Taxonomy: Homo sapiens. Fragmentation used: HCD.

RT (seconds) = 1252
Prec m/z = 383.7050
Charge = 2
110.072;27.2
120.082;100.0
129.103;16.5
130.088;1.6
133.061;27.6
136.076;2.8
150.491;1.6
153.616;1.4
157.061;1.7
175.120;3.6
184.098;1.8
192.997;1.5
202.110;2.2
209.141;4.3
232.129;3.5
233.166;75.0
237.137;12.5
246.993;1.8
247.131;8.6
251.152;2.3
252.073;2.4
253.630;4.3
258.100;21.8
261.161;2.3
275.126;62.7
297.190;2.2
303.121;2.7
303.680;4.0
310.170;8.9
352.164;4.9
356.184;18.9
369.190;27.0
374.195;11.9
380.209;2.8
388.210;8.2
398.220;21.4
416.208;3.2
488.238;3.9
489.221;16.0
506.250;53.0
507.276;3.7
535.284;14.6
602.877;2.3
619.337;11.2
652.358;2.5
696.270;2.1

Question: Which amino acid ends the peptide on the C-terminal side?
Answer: N (asparagine).

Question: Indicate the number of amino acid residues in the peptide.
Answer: It has 6 residues.

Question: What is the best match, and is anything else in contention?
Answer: {"FIHHVN": "very strong"}

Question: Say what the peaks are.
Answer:
110.072	imm(H)
120.082	imm(F)
133.061	y(1)+
209.141	int HV-CO
232.129	y(2)+
233.166	a(2)+
237.137	int HV
247.131	int HH-CO
251.152	int IH
253.630	y(4)++
261.161	b(2)+
275.126	int HH
310.170	y(5)++
352.164	y(3)-NH3+
369.190	y(3)+
374.195	int HHV
380.209	b(3)-H2O+
388.210	int IHH
398.220	b(3)+
488.238	y(4)-H2O+
489.221	y(4)-NH3+
506.250	y(4)+
535.284	b(4)+
619.337	y(5)+

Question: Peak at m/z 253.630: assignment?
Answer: It is y(4)++ at m/z 253.630: the last 4 residues (HHVN), charge 2+.

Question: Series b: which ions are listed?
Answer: b2, b3 and b4.